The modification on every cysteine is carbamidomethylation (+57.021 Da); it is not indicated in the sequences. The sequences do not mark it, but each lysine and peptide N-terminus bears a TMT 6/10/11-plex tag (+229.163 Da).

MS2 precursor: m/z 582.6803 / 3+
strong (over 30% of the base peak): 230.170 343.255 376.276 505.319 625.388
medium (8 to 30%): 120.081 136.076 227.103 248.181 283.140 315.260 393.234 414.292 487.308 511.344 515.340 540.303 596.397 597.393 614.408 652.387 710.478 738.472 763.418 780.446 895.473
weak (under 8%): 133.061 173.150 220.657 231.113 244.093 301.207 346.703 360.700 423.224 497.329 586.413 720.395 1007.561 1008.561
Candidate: IPANLLDQFEK 0.50; alternatively LPANLLDQFEK 0.50
The I/L forms fit the peaks equally well.
Observed mass: 1745.019 Da
Marked peaks (first sequence): immonium F (120.08); cleaved tag (230.17); internal DQ (244.09); internal PAN (283.14); a1 (315.26); b1 (343.26); y1 (376.28); y2-18 (487.31); y2 (505.32); b3 (511.34); a4 (597.39); b4 (625.39); y3 (652.39); a5 (710.48); b5 (738.47); y4-17 (763.42); y4 (780.45); y5 (895.47); y6 (1008.56)

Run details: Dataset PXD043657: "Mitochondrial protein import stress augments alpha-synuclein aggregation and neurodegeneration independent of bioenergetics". The sample was obtained from Mus musculus. The sample: material: spinal cord, Triton X-100 insoluble fraction; extract: 0.5% Triton X-100 insoluble fraction. Digest: trypsin. Instrument: Orbitrap Fusion Lumos.